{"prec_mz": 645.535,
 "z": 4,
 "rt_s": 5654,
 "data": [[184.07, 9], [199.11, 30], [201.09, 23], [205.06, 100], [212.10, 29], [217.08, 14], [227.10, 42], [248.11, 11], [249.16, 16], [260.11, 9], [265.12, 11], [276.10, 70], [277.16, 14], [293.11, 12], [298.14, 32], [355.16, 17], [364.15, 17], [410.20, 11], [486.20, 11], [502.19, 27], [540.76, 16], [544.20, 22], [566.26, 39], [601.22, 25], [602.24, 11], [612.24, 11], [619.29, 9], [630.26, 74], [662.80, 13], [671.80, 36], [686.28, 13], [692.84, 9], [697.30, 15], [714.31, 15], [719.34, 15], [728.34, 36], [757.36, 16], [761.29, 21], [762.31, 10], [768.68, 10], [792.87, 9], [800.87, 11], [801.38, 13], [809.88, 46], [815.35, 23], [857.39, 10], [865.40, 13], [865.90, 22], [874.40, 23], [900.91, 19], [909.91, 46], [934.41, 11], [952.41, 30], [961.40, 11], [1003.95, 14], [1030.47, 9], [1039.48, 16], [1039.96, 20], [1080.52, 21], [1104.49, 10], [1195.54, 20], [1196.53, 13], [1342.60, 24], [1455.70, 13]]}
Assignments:
m/z 544.20: y5
m/z 601.22: y6 +G
m/z 714.31: y7 +L
m/z 815.35: y8 +T
m/z 952.41: y9 +H
m/z 1080.52: y10 +K
m/z 540.76: y10++
m/z 1195.54: y11 +D
m/z 1342.60: y12 +F
m/z 671.80: y12++
m/z 1455.70: y13 +L
m/z 728.34: y13++
m/z 809.88: y14++ +Y
m/z 874.40: y15++ +E
m/z 909.91: y16++ +A
m/z 1003.95: y18++ +GM
m/z 1039.48: y19++ +A
m/z 768.68: y21+++ +PE
m/z 205.06: b2 +M(+15.99)G
m/z 276.10: b3 +A
m/z 502.19: b5 +PE
m/z 630.26: b7 +AG
m/z 761.29: b8 +M
m/z 217.08: y2-H2O
m/z 934.41: y9-H2O
m/z 662.80: y12-H2O++
m/z 719.34: y13-H2O++
m/z 800.87: y14-H2O++
m/z 865.40: y15-H2O++
m/z 865.90: y15-NH3++
m/z 900.91: y16-H2O++
m/z 1030.47: y19-H2O++
m/z 212.10: b3-CH4SO
m/z 612.24: b7-H2O
m/z 697.30: b8-CH4SO
m/z 248.11: a3
m/z 199.11: PE-CO internal
m/z 201.09: EA internal
m/z 227.10: PE internal
m/z 249.16: YL-CO internal
m/z 260.11: AGM internal
m/z 265.12: EY-CO internal
m/z 277.16: YL internal
m/z 293.11: EY internal
m/z 298.14: APE internal
m/z 355.16: GAPE internal
m/z 364.15: AEY internal
m/z 486.20: PEAGM internal
Assignment: M(+15.99)GAPEAGMAEYLFDKHTLGHGDES (confidence 99%)
Mods: oxidation on M1; Elemental formula: C110H163N29O39S2; Theoretical neutral mass: 2578.1104 Da; Explained intensity: 84%; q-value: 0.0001; From protein: Ferritin heavy chain (Fth1, P09528); Taxon: Mus musculus; Measured neutral mass: 2578.111 Da; Stretches of unproven order: M1-G2, P4-E5, H20-S24

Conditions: The sample analysed here came from Mus musculus. Protein cleavage by trypsin. Spectra from Orbitrap Exploris 480, fragmentation method HCD.